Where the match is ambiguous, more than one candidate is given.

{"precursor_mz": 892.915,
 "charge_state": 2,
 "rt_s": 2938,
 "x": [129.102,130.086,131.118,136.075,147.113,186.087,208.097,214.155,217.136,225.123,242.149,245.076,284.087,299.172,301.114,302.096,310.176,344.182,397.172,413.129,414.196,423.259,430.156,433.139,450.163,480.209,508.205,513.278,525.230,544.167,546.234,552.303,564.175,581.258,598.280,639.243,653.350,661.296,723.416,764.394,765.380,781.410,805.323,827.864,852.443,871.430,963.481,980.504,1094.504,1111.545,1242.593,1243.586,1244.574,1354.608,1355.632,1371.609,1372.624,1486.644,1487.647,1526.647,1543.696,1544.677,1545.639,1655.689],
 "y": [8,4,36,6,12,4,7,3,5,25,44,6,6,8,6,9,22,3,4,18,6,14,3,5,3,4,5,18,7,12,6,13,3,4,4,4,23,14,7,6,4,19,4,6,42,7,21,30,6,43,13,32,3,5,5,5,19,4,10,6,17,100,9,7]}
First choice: LQGDEMMQAQTELYK
How sure: 99%
Modifications: none | Calculated monoisotopic mass: 1783.8121 Da | Bonds covered: 13 of 14
Peak annotations: 129.102 y1-H2O | 130.086 y1-NH3 | 136.075 immonium Y | 147.113 y1 | 186.087 internal QG | 214.155 a2 | 225.123 b2-NH3 | 242.149 b2 | 245.076 internal DE | 284.087 internal GDE-H2O | 299.172 b3 | 301.114 internal QGD | 302.096 internal GDE | 310.176 y2 | 344.182 internal TEL | 397.172 b4-NH3 | 414.196 b4 | 423.259 y3 | 430.156 internal QGDE | 433.139 internal GDEM | 525.230 b5-H2O | 552.303 y4 | 653.350 y5 | 781.410 y6 | 805.323 b7 | 827.864 y14-NH3^2+ | 852.443 y7 | 963.481 y8-NH3 | 980.504 y8 | 1094.504 y9-NH3 | 1111.545 y9 | 1242.593 y10 | 1354.608 y11-NH3 | 1486.644 y12 | 1526.647 y13-NH3

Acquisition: The sample was sourced from Sordaria macrospora. Recorded for this sample: strain: R19027 (wild type); genotype: wild type; genome: PRJNA391581; material: mycelium; time: 7 days; medium: BMM liquid medium; method: trypsin digestion, pH 8. Digestion: trypsin.